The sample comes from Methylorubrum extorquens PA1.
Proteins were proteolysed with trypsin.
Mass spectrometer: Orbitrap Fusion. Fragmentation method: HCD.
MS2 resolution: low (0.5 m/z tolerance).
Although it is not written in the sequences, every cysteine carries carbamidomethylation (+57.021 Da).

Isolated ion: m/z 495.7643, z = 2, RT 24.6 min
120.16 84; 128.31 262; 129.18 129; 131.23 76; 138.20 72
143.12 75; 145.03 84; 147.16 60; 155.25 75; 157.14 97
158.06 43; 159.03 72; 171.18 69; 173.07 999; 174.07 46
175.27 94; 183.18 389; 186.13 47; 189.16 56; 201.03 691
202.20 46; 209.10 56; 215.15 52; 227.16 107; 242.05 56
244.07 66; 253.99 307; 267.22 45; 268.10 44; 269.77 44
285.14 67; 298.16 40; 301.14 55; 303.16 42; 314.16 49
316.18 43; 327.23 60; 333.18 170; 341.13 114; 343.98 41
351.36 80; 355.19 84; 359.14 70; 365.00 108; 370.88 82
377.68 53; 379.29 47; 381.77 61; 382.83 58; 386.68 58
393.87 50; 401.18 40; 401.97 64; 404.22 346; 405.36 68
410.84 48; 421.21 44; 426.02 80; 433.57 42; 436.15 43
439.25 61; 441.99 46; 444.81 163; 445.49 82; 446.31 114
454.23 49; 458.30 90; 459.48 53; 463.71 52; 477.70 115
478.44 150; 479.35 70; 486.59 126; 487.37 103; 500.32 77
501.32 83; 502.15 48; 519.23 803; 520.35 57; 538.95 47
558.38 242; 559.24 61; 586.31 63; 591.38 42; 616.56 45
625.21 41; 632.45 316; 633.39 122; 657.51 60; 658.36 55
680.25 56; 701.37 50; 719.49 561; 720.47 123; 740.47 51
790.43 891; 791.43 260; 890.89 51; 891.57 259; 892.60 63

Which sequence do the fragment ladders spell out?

A precursor at m/z 495.7643 with charge 2+ means a neutral mass of 989.514 Da.

y series, C-terminal end first, starting from the mass of water plus a proton (19.018):
y1 175.27: +156.25 = R
y ion 303.16: +127.89 = a gap consistent with K/Q, or A + G
y ion 404.22: +101.06 = T
y ion 519.23: +115.01 = D
y ion 632.45: +113.22 = L/I
y ion 719.49: +87.04 = S
y ion 790.43: +70.94 = A
y ion 891.57: +101.14 = T
Taking the last y ion from MH+ leaves 98.95 = V

The b series is read from the N-terminus and starts from a proton (1.007):
b2 201.03: +200.02 = a gap consistent with A + E, or L/I + S, or T + V
b4 359.14: +158.11 = a gap consistent with A + S, or G + T

Result: VTASLDT(127.89 Da)R, incomplete where a mass is shown. L is written for L/I.

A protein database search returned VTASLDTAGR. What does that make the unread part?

AG accounts for the 127.89 gap (calc. 128.059).
Total: 989.514 Da calculated, 989.514 Da from the precursor.

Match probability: 0.99
Assigned peaks:
- 175.27: y1
- 303.16: y3
- 404.22: y4
- 519.23: y5
- 632.45: y6
- 719.49: y7
- 790.43: y8
- 891.57: y9
- 446.31: y9 2+
- 201.03: b2
- 359.14: b4
- 157.14: y1-H2O
- 215.15: y2-NH3
- 501.32: y5-H2O
- 701.37: y7-H2O
- 183.18: b2-H2O
- 253.99: b3-H2O
- 341.13: b4-H2O
- 454.23: b5-H2O
- 173.07: a2
- 486.59: p-H2O 2+
- 405.36: y4 iso1
- 520.35: y5 iso1
- 633.39: y6 iso1
- 720.47: y7 iso1
- 791.43: y8 iso1
- 892.60: y9 iso1